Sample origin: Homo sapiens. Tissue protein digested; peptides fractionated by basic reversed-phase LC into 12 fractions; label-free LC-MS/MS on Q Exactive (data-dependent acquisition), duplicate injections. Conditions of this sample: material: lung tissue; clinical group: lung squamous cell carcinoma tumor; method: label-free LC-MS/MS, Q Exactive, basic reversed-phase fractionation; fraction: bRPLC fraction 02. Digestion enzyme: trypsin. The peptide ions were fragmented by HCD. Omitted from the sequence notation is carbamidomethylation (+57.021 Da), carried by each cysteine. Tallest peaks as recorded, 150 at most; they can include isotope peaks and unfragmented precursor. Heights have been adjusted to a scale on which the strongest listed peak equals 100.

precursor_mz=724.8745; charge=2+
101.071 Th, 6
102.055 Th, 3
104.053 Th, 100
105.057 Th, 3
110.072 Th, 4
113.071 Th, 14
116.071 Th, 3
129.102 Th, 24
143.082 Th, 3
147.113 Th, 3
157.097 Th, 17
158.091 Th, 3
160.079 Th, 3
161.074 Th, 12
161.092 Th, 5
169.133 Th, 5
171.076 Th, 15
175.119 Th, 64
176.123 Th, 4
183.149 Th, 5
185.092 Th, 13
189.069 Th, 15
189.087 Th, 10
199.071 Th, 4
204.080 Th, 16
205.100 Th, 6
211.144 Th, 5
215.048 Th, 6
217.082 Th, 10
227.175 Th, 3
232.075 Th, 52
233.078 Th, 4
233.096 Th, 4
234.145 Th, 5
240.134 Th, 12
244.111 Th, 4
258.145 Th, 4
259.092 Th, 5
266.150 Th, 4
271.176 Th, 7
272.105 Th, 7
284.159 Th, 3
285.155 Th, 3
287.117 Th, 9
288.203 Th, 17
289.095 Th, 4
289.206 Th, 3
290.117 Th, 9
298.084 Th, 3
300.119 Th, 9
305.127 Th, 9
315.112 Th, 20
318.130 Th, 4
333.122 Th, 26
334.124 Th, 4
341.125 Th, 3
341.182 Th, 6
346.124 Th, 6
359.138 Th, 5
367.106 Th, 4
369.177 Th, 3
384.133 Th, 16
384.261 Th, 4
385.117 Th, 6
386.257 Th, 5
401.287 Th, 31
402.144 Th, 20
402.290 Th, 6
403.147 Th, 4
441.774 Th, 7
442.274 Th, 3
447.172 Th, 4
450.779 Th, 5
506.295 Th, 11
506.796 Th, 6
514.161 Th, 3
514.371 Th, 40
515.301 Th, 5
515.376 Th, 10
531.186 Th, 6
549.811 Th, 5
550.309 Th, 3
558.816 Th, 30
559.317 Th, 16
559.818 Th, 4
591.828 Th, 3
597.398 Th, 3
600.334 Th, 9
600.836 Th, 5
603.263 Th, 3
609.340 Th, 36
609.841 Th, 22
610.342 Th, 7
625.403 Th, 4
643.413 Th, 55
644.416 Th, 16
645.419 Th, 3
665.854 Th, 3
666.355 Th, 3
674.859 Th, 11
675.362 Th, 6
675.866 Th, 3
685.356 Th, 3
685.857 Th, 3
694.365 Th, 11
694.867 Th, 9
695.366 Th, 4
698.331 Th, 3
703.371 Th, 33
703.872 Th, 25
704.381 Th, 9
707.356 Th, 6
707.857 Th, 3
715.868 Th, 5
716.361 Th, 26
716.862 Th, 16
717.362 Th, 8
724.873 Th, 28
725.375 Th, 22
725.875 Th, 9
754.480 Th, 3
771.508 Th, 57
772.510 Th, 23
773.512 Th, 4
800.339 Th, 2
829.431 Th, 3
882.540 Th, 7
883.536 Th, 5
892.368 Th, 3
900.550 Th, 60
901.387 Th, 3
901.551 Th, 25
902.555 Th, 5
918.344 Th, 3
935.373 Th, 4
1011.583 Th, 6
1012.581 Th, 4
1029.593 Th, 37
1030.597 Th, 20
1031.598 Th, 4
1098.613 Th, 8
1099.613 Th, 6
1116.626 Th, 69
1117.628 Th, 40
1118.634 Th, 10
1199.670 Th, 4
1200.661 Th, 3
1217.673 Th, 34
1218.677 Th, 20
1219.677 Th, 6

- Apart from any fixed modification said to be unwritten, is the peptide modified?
  Yes. On the peptide: carbamylation on the N-terminus.

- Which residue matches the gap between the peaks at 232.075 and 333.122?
  Peak-to-peak difference 101.047; matches threonine (T), residue mass 101.048.

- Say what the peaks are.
  102.055 → E immonium
104.053 → M immonium
105.057 → M immonium iso1
158.091 → y1-NH3
161.092 → TS-CO internal
171.076 → TS-H2O internal
175.119 → y1
176.123 → y1 iso1
189.087 → TS internal
199.071 → SE-H2O internal
204.080 → a2
205.100 → MT-CO internal
217.082 → SE internal
227.175 → IL internal
232.075 → b2
233.078 → b2 iso1
233.096 → MT internal
240.134 → EK-H2O internal
258.145 → EK internal
259.092 → EE internal
271.176 → y2-NH3
288.203 → y2
289.206 → y2 iso1
300.119 → TSE-H2O internal
305.127 → a3
315.112 → b3-H2O
318.130 → TSE internal
333.122 → b3
334.124 → b3 iso1
346.124 → SEE internal
384.261 → y3-NH3
386.257 → y6²⁺
401.287 → y3
402.144 → b4-H2O
402.290 → y3 iso1
403.147 → b4-H2O iso1
441.774 → y7-H2O²⁺
442.274 → y7-H2O²⁺ iso1
447.172 → TSEE internal
450.779 → y7²⁺
506.295 → y8-H2O²⁺
506.796 → y8-H2O²⁺ iso1
514.371 → y4
515.301 → y8²⁺
515.376 → y4 iso1
531.186 → b5-H2O
549.811 → y9-H2O²⁺
550.309 → y9-H2O²⁺ iso1
558.816 → y9²⁺
559.317 → y9²⁺ iso1
559.818 → y9²⁺ iso2
600.334 → y10-H2O²⁺
600.836 → y10-H2O²⁺ iso1
609.340 → y10²⁺
609.841 → y10²⁺ iso1
610.342 → y10²⁺ iso2
625.403 → y5-H2O
643.413 → y5
644.416 → y5 iso1
645.419 → y5 iso2
665.854 → y11-H2O²⁺
666.355 → y11-H2O²⁺ iso1
674.859 → y11²⁺
675.362 → y11²⁺ iso1
675.866 → y11²⁺ iso2
715.868 → precursor-H2O²⁺
716.361 → precursor-NH3²⁺
716.862 → precursor-NH3²⁺ iso1
717.362 → precursor-NH3²⁺ iso2
724.873 → precursor²⁺
725.375 → precursor²⁺ iso1
725.875 → precursor²⁺ iso2
754.480 → y6-NH3
771.508 → y6
772.510 → y6 iso1
773.512 → y6 iso2
882.540 → y7-H2O
883.536 → y7-H2O iso1
900.550 → y7
901.551 → y7 iso1
902.555 → y7 iso2
918.344 → b8-NH3
935.373 → b8
1011.583 → y8-H2O
1012.581 → y8-H2O iso1
1029.593 → y8
1030.597 → y8 iso1
1031.598 → y8 iso2
1098.613 → y9-H2O
1099.613 → y9-H2O iso1
1116.626 → y9
1117.628 → y9 iso1
1118.634 → y9 iso2
1199.670 → y10-H2O
1217.673 → y10
1218.677 → y10 iso1
1219.677 → y10 iso2

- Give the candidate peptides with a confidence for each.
  [Carbamyl]-GMTSEEKEILIR
Probability: 99%

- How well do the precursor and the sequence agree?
  Computed m/z 724.8743, giving +0.3 ppm error.